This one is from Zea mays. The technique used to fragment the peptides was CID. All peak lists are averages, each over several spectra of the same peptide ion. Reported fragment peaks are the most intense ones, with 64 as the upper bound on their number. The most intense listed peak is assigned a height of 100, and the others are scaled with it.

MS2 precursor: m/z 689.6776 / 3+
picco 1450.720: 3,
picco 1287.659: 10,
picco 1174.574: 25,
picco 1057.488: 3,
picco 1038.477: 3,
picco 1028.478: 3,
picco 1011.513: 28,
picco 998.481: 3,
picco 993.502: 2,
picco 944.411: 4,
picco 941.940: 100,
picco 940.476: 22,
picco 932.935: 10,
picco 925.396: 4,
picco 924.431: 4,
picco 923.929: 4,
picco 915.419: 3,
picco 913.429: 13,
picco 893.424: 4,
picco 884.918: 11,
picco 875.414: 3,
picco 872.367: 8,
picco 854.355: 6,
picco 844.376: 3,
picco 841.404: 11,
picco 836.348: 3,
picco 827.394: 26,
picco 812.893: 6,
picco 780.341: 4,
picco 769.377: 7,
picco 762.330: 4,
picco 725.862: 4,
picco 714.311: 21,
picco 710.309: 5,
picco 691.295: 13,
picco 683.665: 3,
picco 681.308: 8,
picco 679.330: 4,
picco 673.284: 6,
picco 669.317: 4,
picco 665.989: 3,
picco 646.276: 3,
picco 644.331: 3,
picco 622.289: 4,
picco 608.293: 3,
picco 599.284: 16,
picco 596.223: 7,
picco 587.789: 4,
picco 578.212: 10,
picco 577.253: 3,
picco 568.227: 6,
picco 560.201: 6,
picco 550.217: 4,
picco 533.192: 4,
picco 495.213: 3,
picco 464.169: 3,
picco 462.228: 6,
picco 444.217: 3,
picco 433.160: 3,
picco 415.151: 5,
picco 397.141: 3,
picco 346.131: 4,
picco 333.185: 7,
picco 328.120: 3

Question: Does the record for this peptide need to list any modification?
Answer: No reportable modification.

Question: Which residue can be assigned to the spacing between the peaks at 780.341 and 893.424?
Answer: Gap of 113.083 observed, consistent with residue mass 113.084 for leucine or isoleucine (L/I).

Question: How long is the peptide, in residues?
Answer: 19 residues in total.

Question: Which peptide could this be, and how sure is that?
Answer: AIGGSGSSYLYALLDHEWK [0.99]

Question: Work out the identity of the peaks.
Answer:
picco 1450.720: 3 y11+,
picco 1287.659: 10 y10+,
picco 1174.574: 25 y9+,
picco 1057.488: 3 none,
picco 1038.477: 3 b11-H2O+,
picco 1028.478: 3 none,
picco 1011.513: 28 y8+,
picco 998.481: 3 y18++,
picco 993.502: 2 y8-H2O+,
picco 944.411: 4 none,
picco 941.940: 100 y17++,
picco 940.476: 22 y7+,
picco 932.935: 10 y17-H2O++,
picco 925.396: 4 none,
picco 924.431: 4 none,
picco 923.929: 4 none,
picco 915.419: 3 none,
picco 913.429: 13 y16++,
picco 893.424: 4 b10+,
picco 884.918: 11 y15++,
picco 875.414: 3 b10-H2O+,
picco 872.367: 8 none,
picco 854.355: 6 none,
picco 844.376: 3 none,
picco 841.404: 11 y14++,
picco 836.348: 3 none,
picco 827.394: 26 y6+,
picco 812.893: 6 y13++,
picco 780.341: 4 b9+,
picco 769.377: 7 y12++,
picco 762.330: 4 b9-H2O+,
picco 725.862: 4 y11++,
picco 714.311: 21 y5+,
picco 710.309: 5 none,
picco 691.295: 13 none,
picco 683.665: 3 precursor-H2O+++,
picco 681.308: 8 none,
picco 679.330: 4 none,
picco 673.284: 6 none,
picco 669.317: 4 none,
picco 665.989: 3 y18+++,
picco 646.276: 3 none,
picco 644.331: 3 y10++,
picco 622.289: 4 none,
picco 608.293: 3 none,
picco 599.284: 16 y4+,
picco 596.223: 7 none,
picco 587.789: 4 y9++,
picco 578.212: 10 none,
picco 577.253: 3 none,
picco 568.227: 6 none,
picco 560.201: 6 none,
picco 550.217: 4 none,
picco 533.192: 4 none,
picco 495.213: 3 LDHE internal,
picco 464.169: 3 none,
picco 462.228: 6 y3+,
picco 444.217: 3 y3-H2O+,
picco 433.160: 3 none,
picco 415.151: 5 none,
picco 397.141: 3 none,
picco 346.131: 4 none,
picco 333.185: 7 y2+,
picco 328.120: 3 none